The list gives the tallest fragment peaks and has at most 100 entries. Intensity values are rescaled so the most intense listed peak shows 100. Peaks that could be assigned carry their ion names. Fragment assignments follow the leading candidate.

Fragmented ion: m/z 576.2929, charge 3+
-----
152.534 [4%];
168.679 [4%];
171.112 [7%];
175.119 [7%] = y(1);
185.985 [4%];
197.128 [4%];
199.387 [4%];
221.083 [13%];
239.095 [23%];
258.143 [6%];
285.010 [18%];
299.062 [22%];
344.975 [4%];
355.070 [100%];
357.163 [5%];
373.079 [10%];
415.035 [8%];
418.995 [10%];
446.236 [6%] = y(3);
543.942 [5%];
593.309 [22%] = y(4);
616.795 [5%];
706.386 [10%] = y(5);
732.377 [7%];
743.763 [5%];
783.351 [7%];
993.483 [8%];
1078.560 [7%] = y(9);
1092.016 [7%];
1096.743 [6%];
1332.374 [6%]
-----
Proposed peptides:
1. YELDKDTGVIFVD(cam)R | 40%

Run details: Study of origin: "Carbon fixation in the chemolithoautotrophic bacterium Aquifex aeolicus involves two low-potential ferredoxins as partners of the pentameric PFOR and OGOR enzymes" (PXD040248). Taxonomy: Aquifex aeolicus. The sample: strain: VF5; material: cells; medium: SME mineral medium with H2/CO2 and thiosulfate; time: late exponential phase; extract: soluble fraction. The protease used was trypsin. Run on Q Exactive, fragmented with HCD.